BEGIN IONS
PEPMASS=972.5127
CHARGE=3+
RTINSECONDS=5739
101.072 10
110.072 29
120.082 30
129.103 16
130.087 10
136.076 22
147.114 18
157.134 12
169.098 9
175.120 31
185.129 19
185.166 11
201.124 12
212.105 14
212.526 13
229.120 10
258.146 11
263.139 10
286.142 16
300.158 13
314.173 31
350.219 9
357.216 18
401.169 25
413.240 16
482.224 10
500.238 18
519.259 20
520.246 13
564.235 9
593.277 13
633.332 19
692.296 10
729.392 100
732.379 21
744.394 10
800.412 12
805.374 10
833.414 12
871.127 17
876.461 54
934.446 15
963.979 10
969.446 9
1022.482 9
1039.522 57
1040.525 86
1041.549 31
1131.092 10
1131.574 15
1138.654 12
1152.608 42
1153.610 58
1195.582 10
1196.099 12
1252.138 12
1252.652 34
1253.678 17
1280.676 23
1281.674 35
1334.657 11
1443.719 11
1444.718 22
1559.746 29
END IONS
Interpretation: LAEVLEAVM(+15.99)PHLDQTPNPLVSSVFHR
Reliability: 90%
Theoretical neutral mass: 2914.5011 Da
Source protein: Ubiquitin conjugation factor E4 A (UBE4A, Q14139)
Protein's organism: Homo sapiens
Residues the ladder does not order: L1-A2, A7-V20, S21-H25
Peak identities:
175.120	y1 +R
732.379	y6
1131.092	y20++
1195.582	y21++ +E
1252.138	y22++ +L
185.129	b2 +LA
314.173	b3 +E
413.240	b4 +V
157.134	a2
101.072	Q immonium
110.072	H immonium
120.082	F immonium
Further peaks fit a co-eluting peptide: GETHQGIGLFPSNFVTADLTAEPEM(+15.99)IK (3+, m/z 973.49): y1 147.114, y5 633.332, y7 833.414, b10 1040.525, y12 1334.657

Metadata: Derived from Homo sapiens. Recorded for this sample: strain: U-2 OS; material: cells. Protein digestion was performed with trypsin. MS2 spectra: HCD, acquired on Q Exactive HF.